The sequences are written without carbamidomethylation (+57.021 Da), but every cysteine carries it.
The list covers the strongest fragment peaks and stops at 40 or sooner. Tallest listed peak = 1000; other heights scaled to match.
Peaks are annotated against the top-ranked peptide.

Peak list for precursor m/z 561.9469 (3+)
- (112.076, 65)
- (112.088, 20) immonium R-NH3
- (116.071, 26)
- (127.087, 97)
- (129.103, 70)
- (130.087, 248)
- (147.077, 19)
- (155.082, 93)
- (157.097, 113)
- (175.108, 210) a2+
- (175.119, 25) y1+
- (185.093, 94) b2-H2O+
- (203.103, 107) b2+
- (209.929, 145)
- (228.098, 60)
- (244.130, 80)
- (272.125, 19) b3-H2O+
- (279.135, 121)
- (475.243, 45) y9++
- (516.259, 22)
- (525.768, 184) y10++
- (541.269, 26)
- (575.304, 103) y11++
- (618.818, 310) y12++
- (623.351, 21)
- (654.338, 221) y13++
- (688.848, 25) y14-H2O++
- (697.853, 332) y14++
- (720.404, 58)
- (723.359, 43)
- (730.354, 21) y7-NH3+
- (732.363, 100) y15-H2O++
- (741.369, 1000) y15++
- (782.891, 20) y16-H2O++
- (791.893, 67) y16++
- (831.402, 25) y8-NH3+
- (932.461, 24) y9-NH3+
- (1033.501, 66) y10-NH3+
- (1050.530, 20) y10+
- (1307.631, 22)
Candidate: TTSSASVTTTSNASGRR, near certain
Molecular formula: C64H114N24O29 | Error: +0.3 ppm | Explained intensity: 70% | Neutral mass: 1682.819 Da | Residues whose order the peaks leave open: T9-R16

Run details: Sample species: Homo sapiens. The sample: material: stimulated saliva; extract: LysC and trypsin digest; method: nano-LC C18 reversed phase, Q Exactive HF, top12 DDA HCD. Note that fragmentation was by HCD.